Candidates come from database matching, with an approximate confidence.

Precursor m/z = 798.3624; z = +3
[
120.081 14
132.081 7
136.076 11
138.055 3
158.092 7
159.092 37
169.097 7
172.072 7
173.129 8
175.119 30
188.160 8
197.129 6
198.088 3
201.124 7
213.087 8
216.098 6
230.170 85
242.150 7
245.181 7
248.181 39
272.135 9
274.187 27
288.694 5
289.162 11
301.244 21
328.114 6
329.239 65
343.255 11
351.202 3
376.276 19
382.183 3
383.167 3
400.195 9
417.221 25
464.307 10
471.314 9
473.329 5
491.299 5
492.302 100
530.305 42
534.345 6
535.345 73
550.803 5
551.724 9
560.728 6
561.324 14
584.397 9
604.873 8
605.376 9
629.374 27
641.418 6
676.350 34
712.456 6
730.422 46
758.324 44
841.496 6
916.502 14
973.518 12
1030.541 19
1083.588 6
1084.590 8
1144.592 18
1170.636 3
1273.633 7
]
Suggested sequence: [+229.1629]-VYC[+47.9847]DM[+15.9949]NTENGGWTVIQNR, good
Modifications: a TMT 6/10/11-plex tag on the N-terminus, trioxidation on C3 and oxidation on M5 | Chemical formula: C96[13C]4H154N27[15N]O36S2 | Error: +1.1 ppm | Share of listed intensity explained: 63% | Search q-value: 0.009 | Organism: Homo sapiens | Neutral mass: 2392.065 Da | Residues whose order the peaks leave open: C3-D4, M5-T7
Fragment annotation: [(175.119, "y1"), (289.162, "y2"), (417.221, "y3"), (530.305, "y4"), (629.374, "y5"), (730.422, "y6"), (916.502, "y7"), (973.518, "y8"), (1030.541, "y9"), (1144.592, "y10"), (1273.633, "y11"), (329.239, "b1"), (492.302, "b2"), (758.324, "b4"), (158.092, "y1-NH3"), (272.135, "y2-NH3"), (400.195, "y3-NH3"), (301.244, "a1"), (464.307, "a2"), (172.072, "internal-NG"), (173.129, "internal-TV-CO"), (198.088, "internal-NT-H2O"), (201.124, "internal-TV"), (216.098, "internal-NT"), (242.150, "internal-IQ"), (136.076, "immonium Y"), (159.092, "immonium W"), (230.170, "cleaved tag")]

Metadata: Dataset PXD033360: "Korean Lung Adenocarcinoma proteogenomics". The sample was taken from Homo sapiens. Recorded for this sample: material: lung tissue; clinical group: never-smoker lung adenocarcinoma without EGFR or ALK alteration; extract: tryptic peptides, high-pH reversed-phase fraction, global proteome; fraction: 4. Digested with trypsin. The mass spectrometer used was Q Exactive, with HCD as the fragmentation method.